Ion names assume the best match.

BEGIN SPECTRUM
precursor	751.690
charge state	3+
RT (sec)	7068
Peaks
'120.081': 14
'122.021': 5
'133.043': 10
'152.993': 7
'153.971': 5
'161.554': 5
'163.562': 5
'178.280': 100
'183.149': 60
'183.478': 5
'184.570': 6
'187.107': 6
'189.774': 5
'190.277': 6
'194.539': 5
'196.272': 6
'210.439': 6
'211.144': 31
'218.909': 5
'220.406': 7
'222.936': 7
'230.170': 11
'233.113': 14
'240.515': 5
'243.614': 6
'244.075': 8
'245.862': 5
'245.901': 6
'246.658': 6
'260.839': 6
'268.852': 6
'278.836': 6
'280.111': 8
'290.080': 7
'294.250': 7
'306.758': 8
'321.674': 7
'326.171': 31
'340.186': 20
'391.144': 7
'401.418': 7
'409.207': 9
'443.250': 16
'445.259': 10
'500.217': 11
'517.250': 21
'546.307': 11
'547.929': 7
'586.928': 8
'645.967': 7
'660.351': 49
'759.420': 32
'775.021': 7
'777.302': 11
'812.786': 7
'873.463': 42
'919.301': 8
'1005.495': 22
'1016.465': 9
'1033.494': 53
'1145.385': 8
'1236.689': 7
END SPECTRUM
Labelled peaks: y2 +DV = 233.113 | y4 +PL = 443.250 | b2 +[TMT6plex]-TN = 445.259 | b3 +T = 546.307 | b4 +N = 660.351 | b5 +V = 759.420 | b6 +N = 873.463 | b7 +C[Carbamidomethyl] = 1033.494 | b7-NH3 = 1016.465 | a7 = 1005.495 | internal-PLD = 326.171 | internal-PIE = 340.186 | internal-C[Carbamidomethyl]PIE = 500.217 | F immonium = 120.081 | C(cam) immonium = 133.043 | intact tag = 230.170
Peptide call: [TMT6plex]-TNTNVNC[Carbamidomethyl]PIEC[Carbamidomethyl]FMPLDV (prob. 99%)
Modifications: a TMT 6/10/11-plex tag on the N-terminus, carbamidomethylation on C7 and carbamidomethylation on C11 | Molecular formula: C93[13C]4H154N23[15N]O31S3 | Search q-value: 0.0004 | Order not fixed by the main ion series: T1-N2, P8-M13, P14-L15, D16-V17

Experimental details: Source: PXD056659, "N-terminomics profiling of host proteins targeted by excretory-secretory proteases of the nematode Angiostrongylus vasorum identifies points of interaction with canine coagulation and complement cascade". Species listed for the study: Canis lupus familiaris and Angiostrongylus vasorum. Sample details: material: serum; health: healthy; tmt channels: Angiostrongylus vasorum ESP-treated and PBS control, 5 dogs each; extract: post-polymer N-terminal peptides (TAILS). Cleaved with trypsin. Instrument: Orbitrap Fusion Lumos; fragmentation: HCD.